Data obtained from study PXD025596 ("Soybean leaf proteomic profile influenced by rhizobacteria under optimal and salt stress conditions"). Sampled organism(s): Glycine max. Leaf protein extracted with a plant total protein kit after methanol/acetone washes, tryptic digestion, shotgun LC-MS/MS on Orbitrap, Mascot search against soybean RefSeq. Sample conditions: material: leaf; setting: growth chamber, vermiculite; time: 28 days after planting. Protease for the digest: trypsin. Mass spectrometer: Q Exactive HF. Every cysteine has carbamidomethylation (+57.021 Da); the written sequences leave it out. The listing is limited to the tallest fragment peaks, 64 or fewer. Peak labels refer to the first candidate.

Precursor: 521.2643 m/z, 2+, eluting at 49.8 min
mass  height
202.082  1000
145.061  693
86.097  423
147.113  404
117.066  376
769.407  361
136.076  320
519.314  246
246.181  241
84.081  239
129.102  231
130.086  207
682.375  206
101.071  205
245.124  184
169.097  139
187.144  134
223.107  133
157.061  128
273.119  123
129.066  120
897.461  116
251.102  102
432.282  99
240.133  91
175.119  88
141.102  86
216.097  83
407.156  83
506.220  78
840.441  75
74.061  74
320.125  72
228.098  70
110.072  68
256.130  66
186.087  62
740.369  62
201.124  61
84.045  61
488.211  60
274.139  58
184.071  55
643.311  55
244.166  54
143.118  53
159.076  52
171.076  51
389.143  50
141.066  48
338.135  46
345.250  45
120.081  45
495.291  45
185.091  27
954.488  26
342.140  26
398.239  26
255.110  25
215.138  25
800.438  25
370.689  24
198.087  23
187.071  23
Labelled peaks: 147.113 y1; 246.181 y2; 345.250 y3; 432.282 y4; 519.314 y5; 682.375 y6; 769.407 y7; 840.441 y8; 897.461 y9; 954.488 y10; 145.061 b2; 202.082 b3; 273.119 b4; 129.102 y1-H2O; 130.086 y1-NH3; 184.071 b3-H2O; 255.110 b4-H2O; 342.140 b5-H2O; 117.066 a2; 245.124 a4; 101.071 internal GA-CO; 129.066 internal GA; 141.066 internal AS-H2O; 159.076 internal AS; 186.087 internal GGA; 198.087 internal GAS-H2O; 216.097 internal GAS; 223.107 internal SY-CO; 251.102 internal SY; 256.130 internal SSV-H2O; 274.139 internal SSV; 320.125 internal SYS-H2O; 338.135 internal SYS; 84.081 K-NH3 immonium; 136.076 Y immonium
Matches:
#1 SGGASYSSVVK 99%
Modified residues: none
Chemical formula: C44H72N12O17
Error: +0.2 ppm
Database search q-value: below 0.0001
Observed mass: 1040.514 Da